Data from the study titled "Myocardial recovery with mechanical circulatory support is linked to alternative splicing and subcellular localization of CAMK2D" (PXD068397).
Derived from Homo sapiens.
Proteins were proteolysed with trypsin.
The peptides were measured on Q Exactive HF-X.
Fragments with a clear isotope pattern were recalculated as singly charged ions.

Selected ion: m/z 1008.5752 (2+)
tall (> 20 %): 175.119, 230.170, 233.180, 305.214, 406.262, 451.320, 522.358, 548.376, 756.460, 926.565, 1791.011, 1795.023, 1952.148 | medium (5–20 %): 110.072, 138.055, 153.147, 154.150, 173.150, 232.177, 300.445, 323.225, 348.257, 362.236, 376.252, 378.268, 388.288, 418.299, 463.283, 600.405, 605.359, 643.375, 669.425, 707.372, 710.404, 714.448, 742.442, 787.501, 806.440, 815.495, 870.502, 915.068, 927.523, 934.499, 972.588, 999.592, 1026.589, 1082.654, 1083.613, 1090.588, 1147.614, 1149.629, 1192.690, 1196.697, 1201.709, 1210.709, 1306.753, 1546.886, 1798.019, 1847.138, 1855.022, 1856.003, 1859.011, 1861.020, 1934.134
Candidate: [TMTpro]-TGPM[Oxidation]VQGVGISFAK[TMTpro]
Posterior probability: 90%
Could also be: [TMTpro]-TGP[Oxidation]MVQGVGISFAK[TMTpro] - 10%
Too few site-determining ions to place the modification firmly.
Elemental formula: C78[13C]14H152N18[15N]4O25S | Calculated mass: 2015.1371 Da | Mass error: -0.6 ppm | Backbone bonds with an ion: 11 of 13 | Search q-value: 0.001 | Source protein: Thrombospondin-4 (THBS4, P35443) | Location: 358-371 | Protein's organism: Homo sapiens
Assignments for the first candidate: 305.21 (intact tag), 378.27 (a1), 406.26 (b1), 451.32 (y1), 463.28 (b2), 522.36 (y2), 643.38 (b4-CH4SO), 669.43 (y3), 707.37 (b4), 742.44 (b5-CH4SO), 756.46 (y4), 806.44 (b5), 870.50 (b6-CH4SO), 926.57 (y6), 927.52 (b7-CH4SO), 934.50 (b6), 1026.59 (b8-CH4SO), 1082.65 (y8), 1083.61 (b9-CH4SO), 1090.59 (b8), 1147.61 (b9), 1196.70 (b10-CH4SO), 1210.71 (y9), 1546.89 (y13-CH4SO)